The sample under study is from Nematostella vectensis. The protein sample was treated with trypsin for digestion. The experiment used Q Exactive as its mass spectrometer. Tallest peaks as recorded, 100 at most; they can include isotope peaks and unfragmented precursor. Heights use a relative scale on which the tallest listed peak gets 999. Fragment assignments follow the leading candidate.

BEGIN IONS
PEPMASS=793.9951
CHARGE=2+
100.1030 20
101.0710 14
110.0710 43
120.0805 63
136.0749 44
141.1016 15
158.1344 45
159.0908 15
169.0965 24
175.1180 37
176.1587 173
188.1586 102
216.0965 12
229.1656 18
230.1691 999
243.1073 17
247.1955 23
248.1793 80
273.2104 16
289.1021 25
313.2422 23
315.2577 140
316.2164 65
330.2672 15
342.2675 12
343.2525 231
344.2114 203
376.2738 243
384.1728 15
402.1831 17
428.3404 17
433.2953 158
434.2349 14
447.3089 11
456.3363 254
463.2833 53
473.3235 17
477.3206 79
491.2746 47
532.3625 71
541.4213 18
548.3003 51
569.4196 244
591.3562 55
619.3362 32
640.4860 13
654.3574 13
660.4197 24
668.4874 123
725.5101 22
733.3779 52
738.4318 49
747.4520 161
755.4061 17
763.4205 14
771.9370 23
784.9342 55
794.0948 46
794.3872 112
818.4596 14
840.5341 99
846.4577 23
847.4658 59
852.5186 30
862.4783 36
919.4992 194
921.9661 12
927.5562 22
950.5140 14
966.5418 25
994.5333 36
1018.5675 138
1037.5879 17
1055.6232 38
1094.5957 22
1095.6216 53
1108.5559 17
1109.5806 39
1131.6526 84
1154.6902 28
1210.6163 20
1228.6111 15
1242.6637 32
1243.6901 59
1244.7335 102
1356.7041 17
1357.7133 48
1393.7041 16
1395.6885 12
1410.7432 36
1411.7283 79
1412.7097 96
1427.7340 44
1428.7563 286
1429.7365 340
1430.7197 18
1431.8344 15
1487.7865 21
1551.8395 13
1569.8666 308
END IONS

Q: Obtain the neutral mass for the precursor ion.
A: Multiplying (m/z − 1.00728) by 2 gives a neutral mass of 1585.976 Da.

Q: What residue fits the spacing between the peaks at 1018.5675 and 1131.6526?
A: The match is leucine or isoleucine (L/I): gap 113.0851, residue mass 113.0841.

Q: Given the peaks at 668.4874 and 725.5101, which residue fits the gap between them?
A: The gap is 57.0227, which matches glycine (G), residue mass 57.0215.

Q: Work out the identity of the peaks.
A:
376.27,y1+
433.30,y2+
532.36,y3+
660.42,y4+
747.45,y5+
862.48,y6+
919.50,y7+
1018.57,y8+
1131.65,y9+
1244.73,y10+
343.25,b1+
456.34,b2+
569.42,b3+
668.49,b4+
725.51,b5+
840.53,b6+
1055.62,b8+
1154.69,b9+
315.26,a1+
428.34,a2+
541.42,a3+
101.07,immonium Q
230.17,cleaved tag

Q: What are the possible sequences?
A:
* (+229.16)-ILLVGDSQVGK(+229.16), probability 0.99

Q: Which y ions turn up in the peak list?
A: y1, y2, y3, y4, y5, y6, y7, y8, y9 and y10.

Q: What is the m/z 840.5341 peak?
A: The m/z 840.5341 peak is b6+, meaning the first 6 residues (ILLVGD), charge 1+.